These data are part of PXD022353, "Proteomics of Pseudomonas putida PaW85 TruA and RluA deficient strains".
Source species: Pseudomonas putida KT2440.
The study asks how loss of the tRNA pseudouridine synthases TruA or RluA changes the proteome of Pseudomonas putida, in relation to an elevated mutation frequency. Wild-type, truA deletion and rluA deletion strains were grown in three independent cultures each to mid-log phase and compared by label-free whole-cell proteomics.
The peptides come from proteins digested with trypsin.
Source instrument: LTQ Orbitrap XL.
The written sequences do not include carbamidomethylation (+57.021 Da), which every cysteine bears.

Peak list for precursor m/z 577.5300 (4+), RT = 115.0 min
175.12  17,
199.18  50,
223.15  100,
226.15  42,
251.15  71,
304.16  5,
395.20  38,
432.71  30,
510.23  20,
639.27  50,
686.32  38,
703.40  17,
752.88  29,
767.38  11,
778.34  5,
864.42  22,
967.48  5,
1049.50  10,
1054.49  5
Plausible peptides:
1. HIPKEFDDYIANPKEN[+0.9840]GYR (confidence 99%)
Modified residues: deamidation on N16 | Matched intensity: 79% | Protein: GTP pyrophosphokinase (relA, Q88MB8) | Protein positions: 313-331 | Precursor neutral mass: 2306.091 Da | Stretches of unproven order: H1-I2, P3-F6, D7-I10, A11-N12, P13-K14, G17-Y18
Annotation: {"175.12": "y1", "395.20": "y3", "510.23": "y4", "639.27": "y5", "864.42": "y7", "432.71": "y7²⁺", "1049.50": "y9", "778.34": "y13²⁺", "686.32": "y17³⁺", "251.15": "b2", "223.15": "a2", "226.15": "int(PK)"}